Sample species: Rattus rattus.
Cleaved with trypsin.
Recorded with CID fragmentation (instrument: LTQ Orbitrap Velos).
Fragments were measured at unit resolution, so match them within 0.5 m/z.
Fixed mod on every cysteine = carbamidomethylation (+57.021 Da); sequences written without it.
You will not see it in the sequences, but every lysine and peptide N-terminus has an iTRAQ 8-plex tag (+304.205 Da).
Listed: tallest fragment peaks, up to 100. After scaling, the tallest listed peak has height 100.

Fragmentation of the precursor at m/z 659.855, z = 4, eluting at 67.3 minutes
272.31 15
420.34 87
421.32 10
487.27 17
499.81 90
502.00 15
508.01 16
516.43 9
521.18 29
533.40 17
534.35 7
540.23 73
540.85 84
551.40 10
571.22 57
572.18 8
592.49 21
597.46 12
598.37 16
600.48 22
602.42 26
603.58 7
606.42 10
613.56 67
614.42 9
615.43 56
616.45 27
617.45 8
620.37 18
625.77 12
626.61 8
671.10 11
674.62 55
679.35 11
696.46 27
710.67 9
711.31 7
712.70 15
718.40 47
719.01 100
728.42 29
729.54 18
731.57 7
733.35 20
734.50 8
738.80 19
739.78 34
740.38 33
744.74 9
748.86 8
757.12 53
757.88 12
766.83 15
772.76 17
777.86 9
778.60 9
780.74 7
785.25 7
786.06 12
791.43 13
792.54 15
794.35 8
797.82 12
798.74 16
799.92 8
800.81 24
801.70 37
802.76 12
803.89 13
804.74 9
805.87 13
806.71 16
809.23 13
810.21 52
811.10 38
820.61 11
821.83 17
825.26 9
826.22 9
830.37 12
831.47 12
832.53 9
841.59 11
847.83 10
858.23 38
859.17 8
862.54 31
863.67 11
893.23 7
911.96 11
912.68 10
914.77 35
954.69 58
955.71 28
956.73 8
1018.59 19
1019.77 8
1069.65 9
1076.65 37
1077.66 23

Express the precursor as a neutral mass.
2635.391 Da, found by subtracting 1.00728 from the m/z and multiplying the difference by 4.

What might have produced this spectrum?
DLSLEVDRDRDLLIQQTM[+15.9949]R (very strong)

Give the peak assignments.
b1 420.34
b1 M+1 421.32
b2 533.40
y4 551.40
a3 or y14^3+ 592.49
b3-18 602.42
b3-18 M+1 603.58
b3 620.37
b9^2+ 674.62
y5 679.35
b4 733.35
b4 M+1 734.50
y12^2+ 780.74
y6 792.54
b11^2+ 810.21
b5 862.54
b5 M+1 863.67
y8 1018.59
y8 M+1 1019.77
b7 1076.65
b7 M+1 1077.66